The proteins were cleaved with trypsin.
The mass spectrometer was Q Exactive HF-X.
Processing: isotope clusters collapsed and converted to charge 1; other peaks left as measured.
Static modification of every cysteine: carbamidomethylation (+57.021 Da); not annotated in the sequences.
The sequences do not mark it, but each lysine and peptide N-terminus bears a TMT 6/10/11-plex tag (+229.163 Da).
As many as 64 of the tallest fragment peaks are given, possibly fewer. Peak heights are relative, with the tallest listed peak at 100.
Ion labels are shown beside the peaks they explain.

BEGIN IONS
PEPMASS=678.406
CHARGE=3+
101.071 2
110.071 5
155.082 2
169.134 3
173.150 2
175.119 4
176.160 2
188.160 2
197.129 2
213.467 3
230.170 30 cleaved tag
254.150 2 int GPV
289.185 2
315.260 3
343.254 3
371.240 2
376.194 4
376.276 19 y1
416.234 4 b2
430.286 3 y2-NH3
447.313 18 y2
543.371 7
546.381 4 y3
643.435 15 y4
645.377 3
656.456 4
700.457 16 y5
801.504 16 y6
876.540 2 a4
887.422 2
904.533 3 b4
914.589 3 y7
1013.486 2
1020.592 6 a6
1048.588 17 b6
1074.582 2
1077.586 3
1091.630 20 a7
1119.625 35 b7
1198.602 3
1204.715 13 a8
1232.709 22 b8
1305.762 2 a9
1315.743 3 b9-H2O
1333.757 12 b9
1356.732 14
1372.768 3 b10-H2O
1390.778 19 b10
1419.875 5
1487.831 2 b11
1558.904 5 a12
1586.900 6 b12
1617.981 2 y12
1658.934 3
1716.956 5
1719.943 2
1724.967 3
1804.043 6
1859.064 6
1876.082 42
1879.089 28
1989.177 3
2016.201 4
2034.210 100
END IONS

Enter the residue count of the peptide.
Residue count: 14.

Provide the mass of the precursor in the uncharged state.
2032.196 Da, from (m/z − 1.00728) × 3.

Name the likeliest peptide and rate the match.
{"GEMKGSAITGPVAK": "99%"}

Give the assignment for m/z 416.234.
What appears at m/z 416.234 is b2, namely the first 2 residues (GE), charge 1+.

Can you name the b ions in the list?
b2, b4, b6, b7, b8, b9, b10, b11 and b12.